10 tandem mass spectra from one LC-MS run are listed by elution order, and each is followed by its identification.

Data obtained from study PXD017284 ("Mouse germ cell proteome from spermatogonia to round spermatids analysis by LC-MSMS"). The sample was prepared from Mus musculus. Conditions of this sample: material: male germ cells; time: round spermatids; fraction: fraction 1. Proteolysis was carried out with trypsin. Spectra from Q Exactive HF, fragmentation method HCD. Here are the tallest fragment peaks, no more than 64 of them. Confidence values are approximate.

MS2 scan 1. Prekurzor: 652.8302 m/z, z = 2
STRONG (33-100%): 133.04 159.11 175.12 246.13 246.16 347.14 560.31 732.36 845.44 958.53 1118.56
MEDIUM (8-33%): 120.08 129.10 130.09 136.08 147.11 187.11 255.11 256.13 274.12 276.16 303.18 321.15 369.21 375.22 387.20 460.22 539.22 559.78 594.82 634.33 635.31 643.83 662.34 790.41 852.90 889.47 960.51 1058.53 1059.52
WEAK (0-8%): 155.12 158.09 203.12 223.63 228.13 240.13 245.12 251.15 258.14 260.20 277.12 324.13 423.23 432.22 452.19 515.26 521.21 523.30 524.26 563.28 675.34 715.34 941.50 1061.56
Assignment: SVC[Carbamidomethyl]LIGDKEQR (0.99)
Mods: carbamidomethylation on C3; Chemical formula: C53H93N17O19S; Order taken from the database: S1-V2
Explained peaks: 133.04 is imm C(cam); 158.09 is y1-NH3; 159.11 is a2; 175.12 is y1; 187.11 is b2; 240.13 is int(KE-H2O); 246.13 is int(C[Carbamidomethyl]L-CO); 258.14 is int(KE); 274.12 is int(C[Carbamidomethyl]L); 303.18 is y2; 347.14 is b3; 387.20 is int(C[Carbamidomethyl]LI); 423.23 is y7 2+; 432.22 is y3; 460.22 is b4; 559.78 is y9 2+; 560.31 is y4; 643.83 is precursor-H2O 2+; 675.34 is y5; 715.34 is y6-NH3; 732.36 is y6; 845.44 is y7; 941.50 is y8-NH3; 958.53 is y8; 1118.56 is y9

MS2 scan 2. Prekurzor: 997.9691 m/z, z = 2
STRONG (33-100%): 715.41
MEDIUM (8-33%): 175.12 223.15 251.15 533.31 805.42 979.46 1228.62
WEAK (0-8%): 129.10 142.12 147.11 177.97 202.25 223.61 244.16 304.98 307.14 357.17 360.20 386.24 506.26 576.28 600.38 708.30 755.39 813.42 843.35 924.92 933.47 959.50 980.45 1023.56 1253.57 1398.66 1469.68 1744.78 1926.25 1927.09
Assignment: HLSSTSDDEPLSSVNHAAK (0.90)
Mods: none; Chemical formula: C82H131N25O33; Order taken from the database: H1-L2, S3-T5, S6-D8, P10-L11, S12-A18
Explained peaks: 129.10 is y1-H2O; 147.11 is y1; 223.15 is a2; 251.15 is b2; 813.42 is y8; 843.35 is b8; 924.92 is b18 2+; 1023.56 is y10; 1469.68 is y14; 1744.78 is y17

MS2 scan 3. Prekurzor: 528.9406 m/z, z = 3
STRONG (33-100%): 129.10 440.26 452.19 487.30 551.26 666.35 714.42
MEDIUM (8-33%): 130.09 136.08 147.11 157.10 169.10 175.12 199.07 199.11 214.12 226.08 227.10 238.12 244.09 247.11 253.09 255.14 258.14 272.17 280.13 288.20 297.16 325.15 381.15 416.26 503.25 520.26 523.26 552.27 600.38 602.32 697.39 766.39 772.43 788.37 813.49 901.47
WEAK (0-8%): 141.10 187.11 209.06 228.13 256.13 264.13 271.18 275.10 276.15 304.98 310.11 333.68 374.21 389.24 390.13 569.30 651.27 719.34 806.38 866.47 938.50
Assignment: DHGAAVPASLPEPAPR (0.99)
Mods: none; Chemical formula: C69H109N21O22; Order taken from the database: D1-H2, P7-A8, P13-A14
Explained peaks: 141.10 is int(PA-CO); 169.10 is int(PA); 175.12 is y1; 199.11 is int(PE-CO); 227.10 is int(PE); 238.12 is int(PAS-H2O); 253.09 is b2; 255.14 is y2-NH3; 256.13 is int(PAS); 272.17 is y2; 310.11 is b3; 333.68 is y6 2+; 381.15 is b4; 440.26 is y4; 452.19 is b5; 523.26 is precursor-NH3 3+; 551.26 is b6; 552.27 is y5-NH3; 569.30 is y5; 666.35 is y6; 719.34 is b8; 788.37 is b9-H2O; 806.38 is b9; 866.47 is y8

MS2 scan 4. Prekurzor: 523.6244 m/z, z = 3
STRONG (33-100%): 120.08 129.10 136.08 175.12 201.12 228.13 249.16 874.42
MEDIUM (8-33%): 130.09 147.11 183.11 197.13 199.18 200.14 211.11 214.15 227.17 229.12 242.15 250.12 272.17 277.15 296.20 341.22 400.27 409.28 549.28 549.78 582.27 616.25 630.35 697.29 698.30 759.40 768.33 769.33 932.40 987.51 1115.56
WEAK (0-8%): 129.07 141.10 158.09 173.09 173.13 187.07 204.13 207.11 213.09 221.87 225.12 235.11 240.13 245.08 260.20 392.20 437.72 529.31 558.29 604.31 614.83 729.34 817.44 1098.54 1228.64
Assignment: INLIQIDETEKPR (0.99)
Mods: none; Chemical formula: C68H117N19O23; Order taken from the database: I1-N2
Explained peaks: 158.09 is y1-NH3; 175.12 is y1; 200.14 is a2; 211.11 is b2-NH3; 228.13 is b2; 272.17 is y2; 341.22 is b3; 400.27 is y3; 437.72 is y7 2+; 529.31 is y4; 549.28 is y9-H2O 2+; 549.78 is y9-NH3 2+; 558.29 is y9 2+; 614.83 is y10 2+; 630.35 is y5; 759.40 is y6; 874.42 is y7; 987.51 is y8; 1098.54 is y9-NH3; 1115.56 is y9; 1228.64 is y10

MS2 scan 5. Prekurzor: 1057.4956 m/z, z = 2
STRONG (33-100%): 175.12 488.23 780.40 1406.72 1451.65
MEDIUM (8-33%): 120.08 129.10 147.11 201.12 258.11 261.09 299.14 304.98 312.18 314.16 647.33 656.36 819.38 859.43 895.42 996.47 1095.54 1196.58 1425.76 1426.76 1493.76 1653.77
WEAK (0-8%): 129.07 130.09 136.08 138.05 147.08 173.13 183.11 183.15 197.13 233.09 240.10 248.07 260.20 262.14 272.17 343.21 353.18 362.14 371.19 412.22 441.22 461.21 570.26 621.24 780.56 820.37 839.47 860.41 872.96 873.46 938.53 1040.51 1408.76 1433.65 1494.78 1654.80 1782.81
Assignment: VTMEC[Carbamidomethyl]SPLTVTDPIEEHR (0.99)
Mods: carbamidomethylation on C5; Chemical formula: C88H144N24O32S2; Order taken from the database: V1-T2, M3-E4, P7-L8, P13-I14
Explained peaks: 173.13 is a2; 175.12 is y1; 183.11 is b2-H2O; 201.12 is b2; 233.09 is int(TM); 248.07 is int(C[Carbamidomethyl]S); 261.09 is int(ME); 312.18 is y2; 314.16 is b3-H2O; 362.14 is int(TME); 441.22 is y3; 461.21 is b4; 570.26 is y4; 621.24 is b5; 780.40 is y6; 895.42 is y7; 996.47 is y8; 1095.54 is y9; 1196.58 is y10; 1406.72 is y12; 1493.76 is y13

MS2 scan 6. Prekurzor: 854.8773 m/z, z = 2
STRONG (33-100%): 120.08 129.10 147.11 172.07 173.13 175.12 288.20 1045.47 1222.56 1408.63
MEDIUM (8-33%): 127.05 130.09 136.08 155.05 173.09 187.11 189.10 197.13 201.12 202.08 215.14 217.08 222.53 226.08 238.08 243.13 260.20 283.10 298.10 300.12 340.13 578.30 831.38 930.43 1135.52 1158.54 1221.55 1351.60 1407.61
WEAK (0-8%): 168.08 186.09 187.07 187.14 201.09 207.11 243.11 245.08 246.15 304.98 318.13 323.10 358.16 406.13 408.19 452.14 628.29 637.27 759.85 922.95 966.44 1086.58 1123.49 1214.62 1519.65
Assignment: NSDSFIDVDADFHAR (0.99)
Mods: none; Chemical formula: C73H105N21O27; Order taken from the database: N1-S2, D3-F5, D9-H13
Explained peaks: 120.08 is imm F; 175.12 is y1; 202.08 is b2; 246.15 is y2; 628.29 is y5-NH3; 831.38 is y7; 930.43 is y8; 1045.47 is y9; 1158.54 is y10

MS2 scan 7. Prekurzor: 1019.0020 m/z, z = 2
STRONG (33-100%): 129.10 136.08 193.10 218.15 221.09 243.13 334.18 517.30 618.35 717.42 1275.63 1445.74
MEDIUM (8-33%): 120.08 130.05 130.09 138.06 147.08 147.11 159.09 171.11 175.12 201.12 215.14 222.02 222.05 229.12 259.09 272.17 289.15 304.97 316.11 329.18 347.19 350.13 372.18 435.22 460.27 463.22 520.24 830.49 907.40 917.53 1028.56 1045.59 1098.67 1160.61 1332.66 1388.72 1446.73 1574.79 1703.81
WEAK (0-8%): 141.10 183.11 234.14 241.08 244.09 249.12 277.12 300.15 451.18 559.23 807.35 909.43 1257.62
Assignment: GYLEEGLDDQSIVTGLEAK (0.99)
Mods: none; Chemical formula: C88H141N21O34; Order taken from the database: G1-Y2
Explained peaks: 129.10 is y1-H2O; 130.09 is y1-NH3; 136.08 is imm Y; 147.11 is y1; 171.11 is int(GL); 193.10 is a2; 201.12 is y2-NH3; 215.14 is int(LE-CO); 218.15 is y2; 221.09 is b2; 229.12 is int(LD); 241.08 is int(EE-H2O); 243.13 is int(LE); 244.09 is int(DQ); 259.09 is int(EE); 300.15 is int(EGL); 316.11 is int(EEG); 329.18 is y3-H2O; 334.18 is b3; 347.19 is y3; 372.18 is int(LEE); 435.22 is a4; 460.27 is y4; 463.22 is b4; 517.30 is y5; 618.35 is y6; 717.42 is y7; 830.49 is y8; 917.53 is y9; 1028.56 is y10-NH3; 1045.59 is y10; 1160.61 is y11; 1257.62 is y12-H2O; 1275.63 is y12; 1388.72 is y13; 1445.74 is y14; 1574.79 is y15; 1703.81 is y16

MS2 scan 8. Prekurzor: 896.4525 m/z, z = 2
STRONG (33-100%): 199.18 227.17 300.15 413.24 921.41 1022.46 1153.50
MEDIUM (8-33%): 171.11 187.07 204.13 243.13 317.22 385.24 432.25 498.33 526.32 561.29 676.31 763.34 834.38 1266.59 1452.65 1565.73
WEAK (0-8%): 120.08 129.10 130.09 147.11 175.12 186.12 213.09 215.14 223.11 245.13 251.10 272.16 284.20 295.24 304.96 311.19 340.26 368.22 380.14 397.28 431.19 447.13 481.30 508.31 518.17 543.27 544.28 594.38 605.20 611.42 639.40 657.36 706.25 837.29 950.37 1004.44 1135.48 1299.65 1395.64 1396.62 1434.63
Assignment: ILIGELMTSASDEDLGK (0.99)
Mods: none; Chemical formula: C76H130N18O29S; Order taken from the database: none
Explained peaks: 129.10 is y1-H2O; 130.09 is y1-NH3; 147.11 is y1; 171.11 is int(IG); 186.12 is y2-H2O; 187.07 is int(GE); 199.18 is a2; 204.13 is y2; 215.14 is int(EL-CO); 227.17 is b2; 243.13 is int(EL); 245.13 is int(LM); 284.20 is int(LIG); 300.15 is int(IGE); 317.22 is y3; 340.26 is b3; 397.28 is b4; 413.24 is int(LIGE); 431.19 is int(GELM); 432.25 is y4; 447.13 is int(SDED); 498.33 is a5; 508.31 is b5-H2O; 526.32 is b5; 543.27 is y5-H2O; 561.29 is y5; 639.40 is b6; 676.31 is y6; 763.34 is y7; 834.38 is y8; 921.41 is y9; 1004.44 is y10-H2O; 1022.46 is y10; 1135.48 is y11-H2O; 1153.50 is y11; 1266.59 is y12; 1395.64 is y13; 1434.63 is y14-H2O; 1452.65 is y14; 1565.73 is y15

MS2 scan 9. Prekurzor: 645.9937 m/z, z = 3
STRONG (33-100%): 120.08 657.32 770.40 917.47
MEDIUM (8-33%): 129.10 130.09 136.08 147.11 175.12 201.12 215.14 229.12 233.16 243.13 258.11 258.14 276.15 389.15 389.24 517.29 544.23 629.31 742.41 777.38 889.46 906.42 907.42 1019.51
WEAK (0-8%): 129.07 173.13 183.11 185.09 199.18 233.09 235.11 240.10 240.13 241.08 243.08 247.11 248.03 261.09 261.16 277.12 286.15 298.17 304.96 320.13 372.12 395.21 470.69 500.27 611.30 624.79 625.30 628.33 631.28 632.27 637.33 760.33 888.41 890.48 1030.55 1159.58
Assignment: EREELLFLEMEQLEK (0.99)
Mods: none; Chemical formula: C85H138N20O29S; Order taken from the database: E1-R2, M10-E11
Explained peaks: 120.08 is imm F; 129.10 is y1-H2O; 130.09 is y1-NH3; 147.11 is y1; 215.14 is int(EL-CO); 233.09 is int(EM-CO); 233.16 is int(LF-CO); 240.10 is int(EQ-H2O); 243.08 is int(EM-H2O); 243.13 is int(EL); 258.11 is int(EQ); 258.14 is y2-H2O; 261.09 is int(EM); 261.16 is int(LF); 276.15 is y2; 286.15 is b2; 389.15 is int(MEQ); 389.24 is y3; 500.27 is y4-NH3; 517.29 is y4; 544.23 is b4; 628.33 is y5-H2O; 629.31 is y5-NH3; 657.32 is b5; 742.41 is a6; 770.40 is b6; 777.38 is y6; 888.41 is y7-H2O; 906.42 is y7; 917.47 is b7; 1019.51 is y8; 1030.55 is b8

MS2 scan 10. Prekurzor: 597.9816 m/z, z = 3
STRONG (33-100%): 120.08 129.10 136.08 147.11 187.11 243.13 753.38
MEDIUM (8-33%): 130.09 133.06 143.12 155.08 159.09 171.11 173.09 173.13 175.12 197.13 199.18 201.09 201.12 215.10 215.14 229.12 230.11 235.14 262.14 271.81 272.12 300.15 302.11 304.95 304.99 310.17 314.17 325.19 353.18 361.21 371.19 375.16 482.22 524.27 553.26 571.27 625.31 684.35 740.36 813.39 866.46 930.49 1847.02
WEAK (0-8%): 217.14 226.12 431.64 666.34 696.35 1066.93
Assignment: EAAVEALELLGATYVDK (0.99)
Mods: none; Chemical formula: C80H130N18O28; Order taken from the database: E1-A2, E5-A6
Explained peaks: 129.10 is y1-H2O; 130.09 is y1-NH3; 136.08 is imm Y; 143.12 is int(AV-CO); 147.11 is y1; 171.11 is int(AV); 173.09 is a2; 187.11 is int(VD-CO); 201.09 is b2; 201.12 is int(VE-CO); 215.10 is int(VD); 215.14 is int(LE-CO); 229.12 is int(VE); 230.11 is int(GAT); 243.13 is int(LE); 262.14 is y2; 272.12 is b3; 300.15 is int(AVE); 314.17 is int(EAL); 353.18 is b4-H2O; 361.21 is y3; 371.19 is b4; 482.22 is b5-H2O; 524.27 is y4; 553.26 is b6-H2O; 571.27 is b6; 625.31 is y5; 666.34 is b7-H2O; 684.35 is b7; 696.35 is y6; 753.38 is y7; 813.39 is b8; 866.46 is y8